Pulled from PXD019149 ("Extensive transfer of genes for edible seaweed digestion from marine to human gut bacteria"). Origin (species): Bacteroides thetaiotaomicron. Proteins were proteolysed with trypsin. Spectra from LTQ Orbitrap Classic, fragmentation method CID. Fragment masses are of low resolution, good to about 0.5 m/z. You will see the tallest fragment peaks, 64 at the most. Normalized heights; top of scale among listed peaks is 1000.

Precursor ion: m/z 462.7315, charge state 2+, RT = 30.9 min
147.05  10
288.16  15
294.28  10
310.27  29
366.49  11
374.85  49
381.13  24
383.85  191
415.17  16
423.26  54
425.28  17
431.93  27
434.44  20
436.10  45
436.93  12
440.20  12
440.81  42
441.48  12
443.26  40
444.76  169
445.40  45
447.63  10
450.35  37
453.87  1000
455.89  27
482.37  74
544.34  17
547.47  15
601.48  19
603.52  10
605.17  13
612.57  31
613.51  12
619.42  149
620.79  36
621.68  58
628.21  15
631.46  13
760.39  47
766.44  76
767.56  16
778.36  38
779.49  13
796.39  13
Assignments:
* 310.27 = y5^2
* 381.13 = y3
* 383.85 = y6^2
* 443.26 = b4
* 453.87 = precursor-H2O^2
* 482.37 = y4
* 619.42 = y5
* 760.39 = b7-H2O
* 766.44 = y6
* 767.56 = y6 13C
* 778.36 = b7
* 779.49 = b7 13C
Interpretation: GTFHTSFK
Est. probability: 0.99
Next best: none in contention
Calculated monoisotopic mass: 923.4501 Da; Precursor error: -1.8 ppm; Intensity explained: 65%; Bonds covered: 5 of 7; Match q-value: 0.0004; Observed mass: 923.448 Da